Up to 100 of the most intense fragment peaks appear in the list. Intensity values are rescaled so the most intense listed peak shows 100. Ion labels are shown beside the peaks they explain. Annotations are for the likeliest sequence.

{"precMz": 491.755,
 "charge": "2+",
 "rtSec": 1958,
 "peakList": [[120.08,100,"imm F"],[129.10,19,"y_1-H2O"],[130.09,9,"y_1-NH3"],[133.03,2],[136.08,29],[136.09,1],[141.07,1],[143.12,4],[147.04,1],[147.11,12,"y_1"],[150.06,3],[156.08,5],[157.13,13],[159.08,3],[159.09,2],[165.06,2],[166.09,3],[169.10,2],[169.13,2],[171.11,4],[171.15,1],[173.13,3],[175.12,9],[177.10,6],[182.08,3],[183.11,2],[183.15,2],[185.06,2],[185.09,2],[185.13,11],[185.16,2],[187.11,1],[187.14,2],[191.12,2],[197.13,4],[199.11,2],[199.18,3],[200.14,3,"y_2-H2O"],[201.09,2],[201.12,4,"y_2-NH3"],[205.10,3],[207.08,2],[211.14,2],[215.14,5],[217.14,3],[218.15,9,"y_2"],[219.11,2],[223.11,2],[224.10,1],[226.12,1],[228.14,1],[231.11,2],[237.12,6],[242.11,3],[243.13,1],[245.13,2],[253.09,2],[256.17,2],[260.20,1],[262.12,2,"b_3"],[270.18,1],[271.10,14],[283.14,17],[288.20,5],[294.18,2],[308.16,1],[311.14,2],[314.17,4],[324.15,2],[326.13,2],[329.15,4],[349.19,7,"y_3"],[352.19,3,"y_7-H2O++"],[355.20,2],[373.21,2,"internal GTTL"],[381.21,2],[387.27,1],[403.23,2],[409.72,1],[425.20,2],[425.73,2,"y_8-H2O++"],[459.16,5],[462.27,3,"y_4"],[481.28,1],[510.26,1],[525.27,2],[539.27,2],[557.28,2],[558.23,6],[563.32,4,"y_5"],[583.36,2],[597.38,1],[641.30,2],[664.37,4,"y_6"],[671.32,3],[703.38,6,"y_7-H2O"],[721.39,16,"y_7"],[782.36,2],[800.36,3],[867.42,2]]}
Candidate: GGFGTTLMAK [firm]
Modifications: none
Cleavages seen: 7 of 9
From protein: 3-hydroxyisobutyrate dehydrogenase, mitochondrial (Hibadh, Q99L13)
Protein positions: 274-283
Peptide ends: one end was not made by the enzyme

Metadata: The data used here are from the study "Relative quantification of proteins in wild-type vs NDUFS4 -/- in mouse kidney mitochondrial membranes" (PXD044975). Origin (species): Mus musculus. Recorded for this sample: material: kidney mitochondrial membranes; genotype: Ndufs4 knockout (-/-); health: Leigh syndrome model; time: age 4-5 weeks. Proteolysis: trypsin. Fragmentation: HCD; instrument: Q Exactive HF.